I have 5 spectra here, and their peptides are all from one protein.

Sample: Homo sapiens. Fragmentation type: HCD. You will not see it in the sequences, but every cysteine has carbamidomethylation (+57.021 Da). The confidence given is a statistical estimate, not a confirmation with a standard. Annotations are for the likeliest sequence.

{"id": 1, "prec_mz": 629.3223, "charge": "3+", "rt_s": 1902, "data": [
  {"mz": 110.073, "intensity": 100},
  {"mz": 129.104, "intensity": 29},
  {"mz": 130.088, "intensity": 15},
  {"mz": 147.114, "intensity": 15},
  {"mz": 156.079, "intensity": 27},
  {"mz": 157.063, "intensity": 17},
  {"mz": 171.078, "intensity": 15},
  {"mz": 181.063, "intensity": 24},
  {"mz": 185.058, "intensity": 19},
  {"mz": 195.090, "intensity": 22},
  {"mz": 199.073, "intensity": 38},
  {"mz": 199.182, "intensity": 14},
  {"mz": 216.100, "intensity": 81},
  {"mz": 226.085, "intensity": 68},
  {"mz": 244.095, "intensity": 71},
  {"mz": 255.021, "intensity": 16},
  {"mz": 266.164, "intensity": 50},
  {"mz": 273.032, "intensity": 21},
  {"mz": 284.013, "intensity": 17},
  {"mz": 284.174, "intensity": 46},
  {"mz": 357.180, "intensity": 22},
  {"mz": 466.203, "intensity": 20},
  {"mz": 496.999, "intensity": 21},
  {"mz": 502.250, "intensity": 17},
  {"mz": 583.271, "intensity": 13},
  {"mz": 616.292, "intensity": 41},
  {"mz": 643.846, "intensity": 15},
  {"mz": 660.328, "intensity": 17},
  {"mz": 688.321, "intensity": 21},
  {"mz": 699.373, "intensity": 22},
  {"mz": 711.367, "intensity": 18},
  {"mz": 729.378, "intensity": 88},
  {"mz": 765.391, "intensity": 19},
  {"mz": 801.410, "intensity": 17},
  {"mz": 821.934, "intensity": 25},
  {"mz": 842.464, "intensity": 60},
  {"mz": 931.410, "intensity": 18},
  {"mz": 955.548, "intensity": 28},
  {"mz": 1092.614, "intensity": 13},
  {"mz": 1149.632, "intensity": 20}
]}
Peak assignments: [(147.114, "y1 +K"), (284.174, "y2 +H"), (502.250, "y4 +SM"), (616.292, "y5 +N"), (729.378, "y6 +L"), (842.464, "y7 +I"), (955.548, "y8 +I"), (1092.614, "y9 +H"), (1149.632, "y10 +G"), (643.846, "y11 2+ +H"), (765.391, "y13 2+ +DQ"), (821.934, "y14 2+ +L"), (244.095, "b2 +NE"), (357.180, "b3 +L"), (931.410, "b8"), (129.104, "y1-H2O"), (130.088, "y1-NH3"), (266.164, "y2-H2O"), (711.367, "y6-H2O"), (226.085, "b2-H2O"), (216.100, "a2"), (195.090, "int(HG)"), (110.073, "H immonium")]
Likeliest peptide: NELDQHGHIILNSMHK (0.99)

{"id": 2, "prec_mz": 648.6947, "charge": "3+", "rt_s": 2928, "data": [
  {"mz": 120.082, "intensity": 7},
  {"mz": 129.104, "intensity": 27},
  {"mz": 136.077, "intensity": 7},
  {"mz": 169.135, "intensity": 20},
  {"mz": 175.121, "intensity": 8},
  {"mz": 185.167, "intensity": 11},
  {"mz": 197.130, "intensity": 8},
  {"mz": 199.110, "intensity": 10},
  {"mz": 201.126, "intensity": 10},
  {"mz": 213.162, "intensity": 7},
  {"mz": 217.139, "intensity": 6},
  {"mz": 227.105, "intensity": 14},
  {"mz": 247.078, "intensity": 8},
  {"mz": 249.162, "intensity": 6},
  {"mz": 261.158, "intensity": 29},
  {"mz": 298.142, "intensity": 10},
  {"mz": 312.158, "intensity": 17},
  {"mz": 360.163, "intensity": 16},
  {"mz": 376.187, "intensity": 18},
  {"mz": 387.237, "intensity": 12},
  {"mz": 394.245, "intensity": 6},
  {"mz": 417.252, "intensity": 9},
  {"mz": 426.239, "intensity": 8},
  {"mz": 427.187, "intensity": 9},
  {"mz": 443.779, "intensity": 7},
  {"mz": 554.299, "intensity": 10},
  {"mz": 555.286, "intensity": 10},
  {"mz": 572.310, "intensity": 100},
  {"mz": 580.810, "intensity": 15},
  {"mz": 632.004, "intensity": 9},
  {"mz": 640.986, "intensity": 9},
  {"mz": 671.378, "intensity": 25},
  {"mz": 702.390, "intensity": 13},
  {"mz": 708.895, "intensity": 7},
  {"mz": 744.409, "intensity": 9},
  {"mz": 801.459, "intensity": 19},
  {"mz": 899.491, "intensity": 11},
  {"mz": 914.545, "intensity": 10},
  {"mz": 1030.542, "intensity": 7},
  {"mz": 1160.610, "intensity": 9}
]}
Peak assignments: [(261.158, "y2 +NK"), (376.187, "y3 +D"), (572.310, "y5 +PV"), (671.378, "y6 +V"), (899.491, "y8 +DI"), (1030.542, "y9 +M"), (227.105, "b2 +PE"), (298.142, "b3 +A"), (426.239, "b4 +K"), (702.390, "b6 +YI"), (801.459, "b7 +V"), (914.545, "b8 +L"), (1160.610, "b10 +MD"), (580.810, "b10 2+"), (129.104, "y1-H2O"), (554.299, "y5-H2O"), (555.286, "y5-NH3"), (199.110, "a2"), (169.135, "int(VP-CO)"), (185.167, "int(IV-CO)"), (197.130, "int(VP)"), (213.162, "int(IV)"), (247.078, "int(MD)"), (312.158, "int(PVD)"), (360.163, "int(LMD)"), (136.077, "Y immonium")]
Likeliest peptide: PEAKYIVLMDIVPVDNK (0.99)

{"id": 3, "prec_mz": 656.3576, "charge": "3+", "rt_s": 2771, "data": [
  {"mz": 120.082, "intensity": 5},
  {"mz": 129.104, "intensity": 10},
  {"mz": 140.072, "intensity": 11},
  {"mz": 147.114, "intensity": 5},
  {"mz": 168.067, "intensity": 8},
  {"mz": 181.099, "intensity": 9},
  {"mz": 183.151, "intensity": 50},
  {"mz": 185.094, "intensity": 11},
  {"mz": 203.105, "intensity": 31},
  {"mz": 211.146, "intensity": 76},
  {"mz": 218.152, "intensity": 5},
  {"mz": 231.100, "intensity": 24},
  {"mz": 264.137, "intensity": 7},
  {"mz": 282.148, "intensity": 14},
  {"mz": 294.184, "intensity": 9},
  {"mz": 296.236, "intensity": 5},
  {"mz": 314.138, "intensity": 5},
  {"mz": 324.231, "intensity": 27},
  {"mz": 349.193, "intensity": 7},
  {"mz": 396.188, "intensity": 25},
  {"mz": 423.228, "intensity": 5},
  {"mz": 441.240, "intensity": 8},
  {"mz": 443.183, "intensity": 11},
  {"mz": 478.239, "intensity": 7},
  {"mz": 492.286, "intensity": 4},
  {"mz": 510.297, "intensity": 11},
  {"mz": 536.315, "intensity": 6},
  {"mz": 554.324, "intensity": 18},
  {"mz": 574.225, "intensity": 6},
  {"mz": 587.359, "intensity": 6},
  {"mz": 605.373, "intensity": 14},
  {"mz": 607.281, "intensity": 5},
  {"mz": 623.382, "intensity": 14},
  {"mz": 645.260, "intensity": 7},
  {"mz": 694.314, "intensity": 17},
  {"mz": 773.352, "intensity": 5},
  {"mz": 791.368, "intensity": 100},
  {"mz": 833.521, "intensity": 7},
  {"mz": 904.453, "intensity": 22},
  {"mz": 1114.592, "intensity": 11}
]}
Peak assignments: [(147.114, "y1 +K"), (218.152, "y2 +A"), (349.193, "y3 +M"), (478.239, "y4 +E"), (607.281, "y5 +E"), (694.314, "y6 +S"), (791.368, "y7 +P"), (396.188, "y7 2+"), (904.453, "y8 +I"), (1114.592, "y10 +PI"), (231.100, "b2 +TE"), (441.240, "b4 +PL"), (554.324, "b5 +I"), (129.104, "y1-H2O"), (773.352, "y7-H2O"), (423.228, "b4-H2O"), (536.315, "b5-H2O"), (203.105, "a2"), (183.151, "int(PL-CO)"), (185.094, "int(PS)"), (211.146, "int(PL)"), (314.138, "int(PSE)"), (324.231, "int(PLI)"), (443.183, "int(PSEE)"), (510.297, "int(PTTPI)"), (574.225, "int(PSEEM)"), (623.382, "int(PLIPTT)"), (645.260, "int(PSEEMA)")]
Likeliest peptide: TEPLIPTTPIIPSEEMAK (0.99)

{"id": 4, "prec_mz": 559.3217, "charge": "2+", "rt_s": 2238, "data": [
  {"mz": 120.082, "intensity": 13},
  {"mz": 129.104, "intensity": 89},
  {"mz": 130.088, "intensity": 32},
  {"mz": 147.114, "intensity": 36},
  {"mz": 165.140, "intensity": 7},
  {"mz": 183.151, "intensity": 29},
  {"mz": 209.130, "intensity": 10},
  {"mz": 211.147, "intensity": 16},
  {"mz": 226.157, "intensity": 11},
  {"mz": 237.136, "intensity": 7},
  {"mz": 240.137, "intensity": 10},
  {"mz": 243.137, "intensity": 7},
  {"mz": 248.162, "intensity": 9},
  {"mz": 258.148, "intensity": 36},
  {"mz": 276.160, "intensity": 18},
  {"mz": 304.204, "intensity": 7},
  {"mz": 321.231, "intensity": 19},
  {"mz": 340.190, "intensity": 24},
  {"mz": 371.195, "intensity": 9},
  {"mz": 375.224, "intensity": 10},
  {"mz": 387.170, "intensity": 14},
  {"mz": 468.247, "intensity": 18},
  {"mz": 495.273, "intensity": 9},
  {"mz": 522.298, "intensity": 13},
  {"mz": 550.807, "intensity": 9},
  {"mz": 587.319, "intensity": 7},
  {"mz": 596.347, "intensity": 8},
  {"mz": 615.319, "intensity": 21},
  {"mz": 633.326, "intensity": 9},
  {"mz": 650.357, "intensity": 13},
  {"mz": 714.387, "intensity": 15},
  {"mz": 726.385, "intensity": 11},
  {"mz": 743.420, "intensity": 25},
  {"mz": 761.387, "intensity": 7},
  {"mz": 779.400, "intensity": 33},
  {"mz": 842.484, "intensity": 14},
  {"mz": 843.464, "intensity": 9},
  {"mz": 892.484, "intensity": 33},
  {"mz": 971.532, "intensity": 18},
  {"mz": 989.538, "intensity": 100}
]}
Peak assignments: [(147.114, "y1 +K"), (276.160, "y2 +E"), (375.224, "y3 +V"), (522.298, "y4 +F"), (650.357, "y5 +Q"), (779.400, "y6 +E"), (892.484, "y7 +L"), (989.538, "y8 +P"), (495.273, "y8 2+"), (226.157, "b2 +KP"), (596.347, "b5 +LEQ"), (743.420, "b6 +F"), (842.484, "b7 +V"), (971.532, "b8 +E"), (129.104, "y1-H2O"), (130.088, "y1-NH3"), (258.148, "y2-H2O"), (633.326, "y5-NH3"), (761.387, "y6-H2O"), (209.130, "b2-NH3"), (321.231, "b3-H2O"), (726.385, "b6-NH3"), (550.807, "p-NH3 2+"), (183.151, "int(PL-CO)"), (211.147, "int(PL)"), (243.137, "int(LE)"), (340.190, "int(PLE)"), (371.195, "int(LEQ)"), (468.247, "int(PLEQ)"), (615.319, "int(PLEQF)"), (714.387, "int(PLEQFV)"), (120.082, "F immonium")]
Likeliest peptide: KPLEQFVEK (0.99)

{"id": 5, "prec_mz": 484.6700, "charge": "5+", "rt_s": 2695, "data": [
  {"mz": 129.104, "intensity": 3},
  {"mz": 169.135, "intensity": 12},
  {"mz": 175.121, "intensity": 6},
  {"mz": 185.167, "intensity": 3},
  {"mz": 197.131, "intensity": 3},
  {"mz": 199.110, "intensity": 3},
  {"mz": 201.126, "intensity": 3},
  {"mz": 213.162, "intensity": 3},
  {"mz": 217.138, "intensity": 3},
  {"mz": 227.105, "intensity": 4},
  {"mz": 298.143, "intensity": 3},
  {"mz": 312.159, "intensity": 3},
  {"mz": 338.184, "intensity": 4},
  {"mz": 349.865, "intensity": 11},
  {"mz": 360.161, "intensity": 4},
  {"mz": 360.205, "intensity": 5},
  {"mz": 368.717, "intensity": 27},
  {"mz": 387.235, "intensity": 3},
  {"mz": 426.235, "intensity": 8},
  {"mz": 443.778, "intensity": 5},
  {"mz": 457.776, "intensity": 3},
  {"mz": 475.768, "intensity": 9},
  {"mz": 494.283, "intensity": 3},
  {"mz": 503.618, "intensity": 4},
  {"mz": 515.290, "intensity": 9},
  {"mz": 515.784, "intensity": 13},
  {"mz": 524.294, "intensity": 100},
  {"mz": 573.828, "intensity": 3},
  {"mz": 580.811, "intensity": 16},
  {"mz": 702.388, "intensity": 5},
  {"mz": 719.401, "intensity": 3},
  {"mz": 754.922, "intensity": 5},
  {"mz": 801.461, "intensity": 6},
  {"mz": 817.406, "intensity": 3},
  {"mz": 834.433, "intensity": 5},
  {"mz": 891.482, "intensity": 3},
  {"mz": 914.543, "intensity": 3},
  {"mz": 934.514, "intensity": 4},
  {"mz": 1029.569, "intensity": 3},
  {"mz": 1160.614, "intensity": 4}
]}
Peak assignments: [(175.121, "y1 +R"), (338.184, "y2 +Y"), (494.283, "y3 +R"), (368.717, "y5 2+ +NK"), (475.768, "y7 2+ +VD"), (524.294, "y8 2+ +P"), (349.865, "y8 3+"), (573.828, "y9 2+ +V"), (227.105, "b2 +PE"), (298.143, "b3 +A"), (426.235, "b4 +K"), (702.388, "b6 +YI"), (801.461, "b7 +V"), (914.543, "b8 +L"), (457.776, "b8 2+"), (1160.614, "b10 +MD"), (580.811, "b10 2+"), (719.401, "y5-NH3"), (360.205, "y5-NH3 2+"), (834.433, "y6-NH3"), (1029.569, "y8-H2O"), (515.290, "y8-H2O 2+"), (515.784, "y8-NH3 2+"), (199.110, "a2"), (169.135, "int(VP-CO)"), (185.167, "int(IV-CO)"), (197.131, "int(VP)"), (213.162, "int(IV)"), (312.159, "int(PVD)"), (360.161, "int(LMD)")]
Likeliest peptide: PEAKYIVLMDIVPVDNKRYR (0.90)

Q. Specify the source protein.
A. T-box transcription factor TBX20 (TBX20, Q9UMR3).

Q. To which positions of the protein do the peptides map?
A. KPLEQFVEK (40-48), TEPLIPTTPIIPSEEMAK (82-99), PEAKYIVLMDIVPVDNK (142-158), PEAKYIVLMDIVPVDNKRYR (142-161), NELDQHGHIILNSMHK (211-226).

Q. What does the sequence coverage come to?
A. 14% (63 of 447 residues).